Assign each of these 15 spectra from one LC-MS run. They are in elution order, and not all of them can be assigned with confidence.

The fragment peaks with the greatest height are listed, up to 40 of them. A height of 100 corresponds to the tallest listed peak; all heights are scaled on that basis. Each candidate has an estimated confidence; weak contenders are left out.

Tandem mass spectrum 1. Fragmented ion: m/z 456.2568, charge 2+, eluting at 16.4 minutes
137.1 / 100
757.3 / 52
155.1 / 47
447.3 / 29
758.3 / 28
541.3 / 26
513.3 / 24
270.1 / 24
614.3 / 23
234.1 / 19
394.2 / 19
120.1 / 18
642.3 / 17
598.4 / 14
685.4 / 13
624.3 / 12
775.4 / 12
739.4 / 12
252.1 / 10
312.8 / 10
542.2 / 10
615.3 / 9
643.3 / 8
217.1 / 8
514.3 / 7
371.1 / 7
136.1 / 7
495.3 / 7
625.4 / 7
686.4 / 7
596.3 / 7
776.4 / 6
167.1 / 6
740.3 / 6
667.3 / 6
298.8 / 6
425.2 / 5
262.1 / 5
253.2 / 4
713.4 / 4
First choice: R[Label:13C(6)15N(4)]LGGFTDK[Label:13C(6)15N(2)]
Conf.: 0.99
Calculated monoisotopic mass: 910.4991 Da | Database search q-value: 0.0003
Assigned peaks:
120.1 → immonium F
137.1 → y1-H2O
155.1 → y1
252.1 → a2 or y2-H2O
262.1 → b2-H2O
270.1 → y2
371.1 → y3
394.2 → b4
447.3 → parent-H2O^2+
513.3 → a5
541.3 → b5
542.2 → b5 M+1
614.3 → a6 or y6-H2O
624.3 → b6-H2O
642.3 → b6
643.3 → b6 M+1
739.4 → b7-H2O
757.3 → b7
758.3 → b7 M+1

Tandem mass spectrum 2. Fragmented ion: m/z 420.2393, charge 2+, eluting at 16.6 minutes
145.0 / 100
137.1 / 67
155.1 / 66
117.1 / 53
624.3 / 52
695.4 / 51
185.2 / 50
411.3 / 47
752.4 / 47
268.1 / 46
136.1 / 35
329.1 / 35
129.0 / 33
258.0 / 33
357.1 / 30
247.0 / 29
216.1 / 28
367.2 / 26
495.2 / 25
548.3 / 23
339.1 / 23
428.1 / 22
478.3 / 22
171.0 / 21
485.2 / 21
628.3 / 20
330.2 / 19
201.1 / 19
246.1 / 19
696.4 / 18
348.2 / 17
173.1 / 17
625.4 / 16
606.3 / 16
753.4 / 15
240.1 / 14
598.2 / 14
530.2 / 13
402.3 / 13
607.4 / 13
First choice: SGAEQVIK[Label:13C(6)15N(2)]
Conf.: 0.99
Calculated monoisotopic mass: 838.4640 Da | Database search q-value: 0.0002
Assigned peaks:
117.1 → a2
137.1 → y1-H2O
145.0 → b2
155.1 → y1
216.1 → b3
268.1 → y2
348.2 → y6^2+
367.2 → y3
411.3 → parent-H2O^2+
478.3 → y4-NH3
495.2 → y4
606.3 → y5-H2O
624.3 → y5
625.4 → y5 M+1
695.4 → y6
696.4 → y6 M+1
752.4 → y7
753.4 → y7 M+1

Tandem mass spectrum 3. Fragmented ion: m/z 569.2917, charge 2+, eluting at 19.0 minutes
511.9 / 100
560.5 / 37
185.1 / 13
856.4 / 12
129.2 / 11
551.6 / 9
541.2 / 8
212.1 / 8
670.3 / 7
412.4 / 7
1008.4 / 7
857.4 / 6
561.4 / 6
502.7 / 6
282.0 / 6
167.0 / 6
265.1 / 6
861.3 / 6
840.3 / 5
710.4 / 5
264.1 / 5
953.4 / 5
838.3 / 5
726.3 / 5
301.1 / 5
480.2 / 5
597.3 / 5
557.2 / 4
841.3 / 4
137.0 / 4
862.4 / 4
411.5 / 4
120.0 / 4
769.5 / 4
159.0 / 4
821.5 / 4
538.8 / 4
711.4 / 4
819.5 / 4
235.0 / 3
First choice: DR[Label:13C(6)15N(4)]SVEENLR[Label:13C(6)15N(4)]
Conf.: 0.99
Calculated monoisotopic mass: 1136.5689 Da | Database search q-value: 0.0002
Assigned peaks:
167.0 → y1-H2O
185.1 → y1
264.1 → b2-H2O
265.1 → b2-NH3
282.0 → b2
412.4 → y3
511.9 → y8^2+
541.2 → y4
560.5 → parent-H2O^2+
597.3 → b5
670.3 → y5
726.3 → b6
769.5 → y6
838.3 → y7-H2O
840.3 → b7
856.4 → y7
857.4 → y7 M+1
953.4 → b8

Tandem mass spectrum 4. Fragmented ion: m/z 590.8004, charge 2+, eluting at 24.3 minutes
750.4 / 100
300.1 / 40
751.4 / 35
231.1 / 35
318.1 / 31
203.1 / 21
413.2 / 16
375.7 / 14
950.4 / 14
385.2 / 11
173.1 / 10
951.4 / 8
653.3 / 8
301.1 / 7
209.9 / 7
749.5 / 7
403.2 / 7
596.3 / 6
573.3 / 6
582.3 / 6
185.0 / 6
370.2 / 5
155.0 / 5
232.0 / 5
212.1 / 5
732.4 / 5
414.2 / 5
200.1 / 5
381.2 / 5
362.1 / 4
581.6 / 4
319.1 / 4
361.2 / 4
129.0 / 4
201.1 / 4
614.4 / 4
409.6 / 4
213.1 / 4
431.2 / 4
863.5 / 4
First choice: TESIPGPESQK[Label:13C(6)15N(2)]
Conf.: 0.99
Calculated monoisotopic mass: 1179.5863 Da | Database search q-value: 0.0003
Assigned peaks:
155.0 → y1
203.1 → a2
231.1 → b2
300.1 → b3-H2O
318.1 → b3
370.2 → y3
375.7 → y7^2+
403.2 → a4
413.2 → b4-H2O
414.2 → b4-H2O M+1
431.2 → b4
596.3 → y5
653.3 → y6
732.4 → y7-H2O
750.4 → y7
751.4 → y7 M+1
863.5 → y8
950.4 → y9
951.4 → y9 M+1

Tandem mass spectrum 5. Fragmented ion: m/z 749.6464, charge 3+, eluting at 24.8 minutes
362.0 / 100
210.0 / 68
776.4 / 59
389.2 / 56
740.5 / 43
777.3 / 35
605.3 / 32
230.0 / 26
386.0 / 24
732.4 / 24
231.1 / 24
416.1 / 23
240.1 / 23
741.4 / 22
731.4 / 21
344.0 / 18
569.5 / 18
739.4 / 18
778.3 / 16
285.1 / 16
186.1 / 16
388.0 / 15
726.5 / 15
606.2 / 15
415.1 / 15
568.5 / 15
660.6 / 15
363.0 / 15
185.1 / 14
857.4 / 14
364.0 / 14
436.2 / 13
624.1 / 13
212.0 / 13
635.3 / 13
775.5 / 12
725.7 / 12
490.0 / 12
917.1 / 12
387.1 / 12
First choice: NDNASGGYMQPDQSSNASMHK[Label:13C(6)15N(2)]
Conf.: 0.30
Assigned peaks:
212.0 → b2-H2O or y3^2+
230.0 → b2
344.0 → b3
415.1 → b4
568.5 → b11^2+
605.3 → y11^2+
635.3 → y18^3+
776.4 → b15^2+
917.1 → y17^2+

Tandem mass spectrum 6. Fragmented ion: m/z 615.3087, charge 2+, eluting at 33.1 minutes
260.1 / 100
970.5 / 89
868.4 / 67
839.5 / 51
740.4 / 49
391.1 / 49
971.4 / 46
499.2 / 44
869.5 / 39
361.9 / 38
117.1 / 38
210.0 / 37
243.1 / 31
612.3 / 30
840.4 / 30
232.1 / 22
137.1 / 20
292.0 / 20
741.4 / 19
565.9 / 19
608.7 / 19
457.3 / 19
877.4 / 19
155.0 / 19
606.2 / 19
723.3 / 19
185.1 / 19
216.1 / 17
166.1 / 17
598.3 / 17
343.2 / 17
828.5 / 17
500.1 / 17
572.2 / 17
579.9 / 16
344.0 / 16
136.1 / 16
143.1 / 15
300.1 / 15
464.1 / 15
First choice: VC[Carbamidomethyl]MVQISQEK[Label:13C(6)15N(2)]
Conf.: 0.99
Calculated monoisotopic mass: 1228.6035 Da | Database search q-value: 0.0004
Assigned peaks:
137.1 → y1-H2O
155.0 → y1
232.1 → a2
260.1 → b2
391.1 → b3
499.2 → y4
500.1 → y4 M+1
565.9 → y9^2+
606.2 → parent-H2O^2+
612.3 → y5
723.3 → y6-NH3
740.4 → y6
741.4 → y6 M+1
839.5 → y7
840.4 → y7 M+1
970.5 → y8
971.4 → y8 M+1

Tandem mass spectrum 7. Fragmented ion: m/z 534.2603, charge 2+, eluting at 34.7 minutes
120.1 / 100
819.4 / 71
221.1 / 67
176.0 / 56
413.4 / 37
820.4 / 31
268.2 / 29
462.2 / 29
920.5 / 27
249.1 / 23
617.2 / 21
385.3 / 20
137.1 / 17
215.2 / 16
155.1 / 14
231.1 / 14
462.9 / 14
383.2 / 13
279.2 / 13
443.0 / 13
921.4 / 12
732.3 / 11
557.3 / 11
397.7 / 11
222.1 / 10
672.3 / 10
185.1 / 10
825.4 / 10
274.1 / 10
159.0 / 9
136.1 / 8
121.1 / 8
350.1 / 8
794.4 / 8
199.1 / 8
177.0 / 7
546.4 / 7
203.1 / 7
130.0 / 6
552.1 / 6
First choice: FTSDAYDLK[Label:13C(6)15N(2)]
Conf.: 0.99
Calculated monoisotopic mass: 1066.5062 Da | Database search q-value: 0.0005
Assigned peaks:
136.1 → immonium Y
137.1 → y1-H2O
155.1 → y1
221.1 → a2
231.1 → b2-H2O
249.1 → b2
268.2 → y2
383.2 → y3
546.4 → y4
617.2 → y5
732.3 → y6
819.4 → y7
820.4 → y7 M+1
920.5 → y8
921.4 → y8 M+1

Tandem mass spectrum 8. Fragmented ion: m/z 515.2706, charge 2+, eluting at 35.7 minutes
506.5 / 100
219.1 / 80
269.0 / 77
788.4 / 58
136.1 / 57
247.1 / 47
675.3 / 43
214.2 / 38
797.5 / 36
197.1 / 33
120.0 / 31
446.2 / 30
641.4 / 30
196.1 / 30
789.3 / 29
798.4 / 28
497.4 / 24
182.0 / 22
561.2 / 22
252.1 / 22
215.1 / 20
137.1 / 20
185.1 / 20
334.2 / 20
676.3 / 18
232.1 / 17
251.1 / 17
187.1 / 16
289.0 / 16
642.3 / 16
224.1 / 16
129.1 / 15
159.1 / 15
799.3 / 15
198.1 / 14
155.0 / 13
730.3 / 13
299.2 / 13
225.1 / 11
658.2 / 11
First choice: QILNDFNR[Label:13C(6)15N(4)]
Conf.: 0.99
Calculated monoisotopic mass: 1028.5279 Da | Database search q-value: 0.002
Assigned peaks:
120.0 → immonium F
185.1 → y1
214.2 → a2
224.1 → b2-H2O
299.2 → y2
446.2 → y3
506.5 → parent-H2O^2+
561.2 → y4
658.2 → y5-NH3
675.3 → y5
676.3 → y5 M+1
788.4 → y6
789.3 → y6 M+1

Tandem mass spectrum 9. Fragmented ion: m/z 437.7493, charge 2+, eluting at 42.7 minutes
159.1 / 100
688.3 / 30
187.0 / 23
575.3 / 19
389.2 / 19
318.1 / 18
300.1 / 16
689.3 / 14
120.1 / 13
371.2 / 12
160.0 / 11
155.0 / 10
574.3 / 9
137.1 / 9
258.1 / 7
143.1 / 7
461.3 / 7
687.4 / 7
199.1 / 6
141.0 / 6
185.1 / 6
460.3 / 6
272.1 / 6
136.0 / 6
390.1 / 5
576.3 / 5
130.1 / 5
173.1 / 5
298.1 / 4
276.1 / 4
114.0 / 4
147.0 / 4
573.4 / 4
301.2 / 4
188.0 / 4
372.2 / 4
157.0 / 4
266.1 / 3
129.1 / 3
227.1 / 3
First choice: SVLWAYK[Label:13C(6)15N(2)]
Conf.: 0.99
Calculated monoisotopic mass: 873.4840 Da | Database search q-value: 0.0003
Assigned peaks:
136.0 → immonium Y
137.1 → y1-H2O
155.0 → y1
187.0 → b2
272.1 → a3
300.1 → b3
318.1 → y2
371.2 → y3-H2O
389.2 → y3
390.1 → y3 M+1
575.3 → y4
576.3 → y4 M+1
688.3 → y5
689.3 → y5 M+1

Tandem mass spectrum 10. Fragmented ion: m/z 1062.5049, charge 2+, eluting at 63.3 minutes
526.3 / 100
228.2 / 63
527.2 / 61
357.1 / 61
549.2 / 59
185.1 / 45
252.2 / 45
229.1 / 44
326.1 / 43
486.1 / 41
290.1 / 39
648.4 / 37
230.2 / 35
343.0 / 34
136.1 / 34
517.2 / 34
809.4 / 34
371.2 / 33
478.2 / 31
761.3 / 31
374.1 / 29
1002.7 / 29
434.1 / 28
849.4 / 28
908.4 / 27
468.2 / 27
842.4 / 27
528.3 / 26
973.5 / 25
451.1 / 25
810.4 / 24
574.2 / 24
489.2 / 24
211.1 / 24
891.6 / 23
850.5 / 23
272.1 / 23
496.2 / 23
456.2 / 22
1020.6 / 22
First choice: LNEC[Carbamidomethyl]PLDPGGYFIVN[Deamidated]GTEK
Conf.: 0.98
Calculated monoisotopic mass: 2122.9881 Da | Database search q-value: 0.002
Assigned peaks:
136.1 → immonium Y
211.1 → b2-NH3
228.2 → b2
357.1 → b3
434.1 → y4
489.2 → a4
517.2 → b4
549.2 → y5
648.4 → y6
761.3 → y7
842.4 → b7
908.4 → y8

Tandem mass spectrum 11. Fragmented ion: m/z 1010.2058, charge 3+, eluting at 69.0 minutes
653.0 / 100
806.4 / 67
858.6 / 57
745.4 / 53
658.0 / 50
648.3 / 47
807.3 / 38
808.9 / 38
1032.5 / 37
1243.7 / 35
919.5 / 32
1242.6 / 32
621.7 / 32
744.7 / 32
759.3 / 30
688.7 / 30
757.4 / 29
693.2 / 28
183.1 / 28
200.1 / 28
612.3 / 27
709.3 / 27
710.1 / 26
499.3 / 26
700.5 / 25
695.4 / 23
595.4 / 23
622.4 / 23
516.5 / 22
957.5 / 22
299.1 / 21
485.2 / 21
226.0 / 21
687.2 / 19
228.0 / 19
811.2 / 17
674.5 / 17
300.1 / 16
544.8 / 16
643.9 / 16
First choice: LQDALAPLGGGSQSPIDLPQITVVGSQSSGK[Label:13C(6)15N(2)]
Conf.: 0.60
Assigned peaks:
299.1 → y3
612.3 → b6
648.3 → y13^2+ or b14^2+
658.0 → y7
709.3 → b7
744.7 → b16-H2O^2+
757.4 → y8
811.2 → b17^2+
858.6 → b18-H2O^2+ or y17-H2O^2+
919.5 → b10-NH3
957.5 → y10

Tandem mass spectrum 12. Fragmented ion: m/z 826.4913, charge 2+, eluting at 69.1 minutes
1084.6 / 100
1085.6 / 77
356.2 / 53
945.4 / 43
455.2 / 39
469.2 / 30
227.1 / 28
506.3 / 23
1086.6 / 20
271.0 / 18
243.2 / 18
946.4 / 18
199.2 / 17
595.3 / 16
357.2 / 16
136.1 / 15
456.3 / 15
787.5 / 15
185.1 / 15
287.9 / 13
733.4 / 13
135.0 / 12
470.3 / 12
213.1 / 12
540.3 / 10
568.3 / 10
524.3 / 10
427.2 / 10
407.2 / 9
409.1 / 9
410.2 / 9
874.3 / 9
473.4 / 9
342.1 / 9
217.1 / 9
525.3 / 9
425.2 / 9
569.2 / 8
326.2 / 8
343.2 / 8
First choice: ILELVPLSPTSFVTK[Label:13C(6)15N(2)]
Conf.: 0.85
Calculated monoisotopic mass: 1650.9688 Da | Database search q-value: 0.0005
Assigned peaks:
199.2 → a2
227.1 → b2
356.2 → b3
357.2 → b3 M+1
469.2 → b4
470.3 → b4 M+1
540.3 → a5
568.3 → b5
787.5 → y7
1084.6 → y10
1085.6 → y10 M+1

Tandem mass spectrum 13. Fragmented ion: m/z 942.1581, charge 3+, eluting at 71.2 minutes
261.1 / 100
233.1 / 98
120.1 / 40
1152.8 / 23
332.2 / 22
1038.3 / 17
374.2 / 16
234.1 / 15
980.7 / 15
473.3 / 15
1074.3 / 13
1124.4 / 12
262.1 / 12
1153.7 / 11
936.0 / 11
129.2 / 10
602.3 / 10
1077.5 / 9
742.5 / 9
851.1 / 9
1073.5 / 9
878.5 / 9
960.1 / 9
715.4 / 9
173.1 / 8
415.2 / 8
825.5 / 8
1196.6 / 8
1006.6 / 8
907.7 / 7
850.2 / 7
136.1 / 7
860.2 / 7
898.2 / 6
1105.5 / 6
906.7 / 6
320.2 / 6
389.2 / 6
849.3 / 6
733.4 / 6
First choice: LFATSGTADFLSEHGIAVQYLEVLNK picked at isotope +1
Conf.: 0.99
Calculated monoisotopic mass: 2822.4491 Da | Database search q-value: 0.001
Assigned peaks:
120.1 → immonium F
136.1 → immonium Y
233.1 → a2
261.1 → y2 or b2
332.2 → b3
374.2 → y3
415.2 → b4-H2O
473.3 → y4
602.3 → y5
715.4 → y6
733.4 → y13-H2O^2+
742.5 → y13^2+
860.2 → b17^2+
878.5 → y7
936.0 → parent-H2O^3+
980.7 → y17^2+
1006.6 → y8
1038.3 → y18^2+
1073.5 → y19^2+
1105.5 → y9
1124.4 → b11 or y20^2+
1152.8 → y21^2+

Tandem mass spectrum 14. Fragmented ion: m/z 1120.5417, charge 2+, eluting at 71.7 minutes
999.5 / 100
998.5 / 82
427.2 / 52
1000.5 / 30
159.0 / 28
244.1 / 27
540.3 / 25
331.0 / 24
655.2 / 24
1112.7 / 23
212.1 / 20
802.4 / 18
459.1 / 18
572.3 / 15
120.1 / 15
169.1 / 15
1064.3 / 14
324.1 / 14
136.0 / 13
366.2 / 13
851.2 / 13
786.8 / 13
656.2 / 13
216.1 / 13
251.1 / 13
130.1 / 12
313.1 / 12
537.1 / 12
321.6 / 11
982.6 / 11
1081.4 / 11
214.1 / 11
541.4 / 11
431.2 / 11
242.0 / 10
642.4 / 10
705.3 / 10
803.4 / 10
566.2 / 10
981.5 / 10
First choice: GWSYASFESNIPVFDISQGK[Label:13C(6)15N(2)]
Conf.: 0.90
Calculated monoisotopic mass: 2239.0677 Da | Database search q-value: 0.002
Assigned peaks:
120.1 → immonium F
136.0 → immonium Y
159.0 → immonium W
212.1 → y2
216.1 → a2
244.1 → b2
313.1 → b3-H2O
331.0 → b3
427.2 → y4
540.3 → y5
541.4 → y5 M+1
655.2 → y6
656.2 → y6 M+1
802.4 → y7
803.4 → y7 M+1
981.5 → y9-NH3
998.5 → y9
999.5 → y18^2+

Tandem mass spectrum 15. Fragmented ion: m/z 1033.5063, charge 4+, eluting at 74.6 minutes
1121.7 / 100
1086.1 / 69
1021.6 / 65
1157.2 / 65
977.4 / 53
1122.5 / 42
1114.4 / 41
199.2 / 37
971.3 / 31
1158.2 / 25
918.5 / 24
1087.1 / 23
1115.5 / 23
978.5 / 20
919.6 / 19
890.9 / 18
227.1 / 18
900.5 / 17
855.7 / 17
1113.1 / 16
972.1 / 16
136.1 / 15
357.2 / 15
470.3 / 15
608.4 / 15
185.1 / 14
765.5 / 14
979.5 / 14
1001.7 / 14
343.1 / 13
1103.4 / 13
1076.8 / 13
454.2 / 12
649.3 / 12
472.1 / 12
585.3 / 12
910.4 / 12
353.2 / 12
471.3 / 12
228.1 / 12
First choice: IISGVYEGVTTIELDNLAAETC[Carbamidomethyl]AYMTTVHPDYATLAAR picked at isotope +1
Conf.: 0.70
Not ruled out: IISGVYEGVTTIELDN[Deamidated]LAAETC[Carbamidomethyl]AYMTTVHPDYATLAAR (0.20)
The 1 Da shift has two readings: isotope or deamidation.
Assigned peaks (best match):
136.1 → immonium Y
199.2 → a2
227.1 → b2
343.1 → a4
353.2 → b4-H2O
470.3 → b5
585.3 → y6-NH3
765.5 → y7
855.7 → y15^2+
890.9 → y16^2+
900.5 → b9-H2O
918.5 → b9
971.3 → y17^2+ or b19-H2O^2+
977.4 → y9
978.5 → y9 M+1
1021.6 → y18^2+
1086.1 → y19^2+
1114.4 → y10
1115.5 → y10 M+1
1121.7 → y20^2+
1157.2 → y21^2+

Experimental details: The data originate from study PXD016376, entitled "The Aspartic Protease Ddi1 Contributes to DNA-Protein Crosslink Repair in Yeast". Sample organism: Saccharomyces cerevisiae. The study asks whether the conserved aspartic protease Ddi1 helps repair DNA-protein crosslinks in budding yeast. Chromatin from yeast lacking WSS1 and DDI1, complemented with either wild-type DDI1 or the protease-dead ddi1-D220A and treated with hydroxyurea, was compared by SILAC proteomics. Sample details: material: chromatin fraction. Proteins were digested with trypsin. Instrument and fragmentation method: Orbitrap Fusion, HCD. Fragment masses are of low resolution, good to about 0.5 m/z.